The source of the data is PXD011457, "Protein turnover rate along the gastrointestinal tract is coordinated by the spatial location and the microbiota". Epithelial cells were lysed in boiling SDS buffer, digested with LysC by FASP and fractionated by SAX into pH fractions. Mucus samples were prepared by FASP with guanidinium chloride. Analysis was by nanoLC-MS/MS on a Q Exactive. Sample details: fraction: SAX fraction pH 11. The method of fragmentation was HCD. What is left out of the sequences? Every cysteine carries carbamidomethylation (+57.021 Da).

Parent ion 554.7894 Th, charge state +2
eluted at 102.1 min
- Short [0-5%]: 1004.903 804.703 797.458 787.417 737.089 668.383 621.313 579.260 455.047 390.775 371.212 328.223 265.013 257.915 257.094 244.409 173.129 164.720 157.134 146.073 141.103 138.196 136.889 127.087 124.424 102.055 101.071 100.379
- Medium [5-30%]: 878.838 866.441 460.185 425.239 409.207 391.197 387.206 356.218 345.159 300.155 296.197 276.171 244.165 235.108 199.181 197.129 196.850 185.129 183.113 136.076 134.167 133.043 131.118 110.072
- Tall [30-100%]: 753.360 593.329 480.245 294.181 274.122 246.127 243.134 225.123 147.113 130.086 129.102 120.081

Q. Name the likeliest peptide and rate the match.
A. {"[Acetyl]-SLLCLADFK": "99%"}

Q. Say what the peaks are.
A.
y1 +K 147.11
y2 +F 294.18
y3 +D 409.21
y4 +A 480.25
y5 +L 593.33
y6 +C 753.36
y7 +L 866.44
b2 +[Acetyl]-SL 243.13
b3 +L 356.22
y1-H2O 129.10
y1-NH3 130.09
y2-H2O 276.17
y3-H2O 391.20
b2-H2O 225.12
a1 102.06
a3 328.22
internal-LA-CO 157.13
internal-LA 185.13
internal-LC-CO 246.13
internal-LC 274.12
internal-LAD 300.16
internal-CLA 345.16
internal-LLC 387.21
internal-CLAD 460.19
imm(F) 120.08
imm(C(cam)) 133.04

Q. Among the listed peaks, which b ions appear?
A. b2 and b3.

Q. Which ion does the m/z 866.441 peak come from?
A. The signal at m/z 866.441 is annotated y7: the last 7 residues (LCLADFK), charge 1+.